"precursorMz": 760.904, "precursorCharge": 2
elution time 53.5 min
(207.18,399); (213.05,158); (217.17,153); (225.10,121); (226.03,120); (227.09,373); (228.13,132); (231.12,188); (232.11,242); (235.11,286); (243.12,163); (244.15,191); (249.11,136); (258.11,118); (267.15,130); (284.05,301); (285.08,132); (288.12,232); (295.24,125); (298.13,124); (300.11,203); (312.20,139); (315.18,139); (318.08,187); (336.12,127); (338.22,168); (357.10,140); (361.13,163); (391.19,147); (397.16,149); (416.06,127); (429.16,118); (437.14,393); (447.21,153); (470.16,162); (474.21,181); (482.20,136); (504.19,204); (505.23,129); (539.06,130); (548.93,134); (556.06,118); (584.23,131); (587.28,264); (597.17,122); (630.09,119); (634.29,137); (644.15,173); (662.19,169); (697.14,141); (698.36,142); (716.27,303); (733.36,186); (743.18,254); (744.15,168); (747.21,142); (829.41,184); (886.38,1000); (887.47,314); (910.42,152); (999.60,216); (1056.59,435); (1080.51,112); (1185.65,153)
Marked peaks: y8 = 886.38, y10 = 1056.59, a2 = 207.18, a4 = 437.14, y8 M+1 = 887.47, y6 = 716.27, b2 = 235.11, y5 = 587.28, y2 = 232.11, y9 = 999.60, b5-H2O = 504.19, b3-H2O = 318.08, y7 = 829.41, y4 = 474.21, y3 = 361.13, y11 = 1185.65, b4-H2O = 447.21, y6-H2O = 698.36, b3 = 336.12
Sequence: SFTEGIGLEIIEGR
Assignment confidence: confident
Runners-up: none close
Molecular formula: C67H109N17O23 | Theoretical neutral mass: 1519.7882 Da | Backbone bonds with an ion: 11 of 13 | From protein: Xylose isomerase (xylA, P0CI80) | Protein positions: 395-408 | Taxon: Bacillus subtilis

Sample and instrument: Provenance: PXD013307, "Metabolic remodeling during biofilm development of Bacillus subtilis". The specimen is from Bacillus subtilis subsp. subtilis NCIB 3610 = ATCC 6051 = DSM 10. Enzyme used for proteolysis: trypsin. The spectra were recorded with HCD fragmentation. Low-resolution MS/MS; allow 0.5 m/z on fragment masses.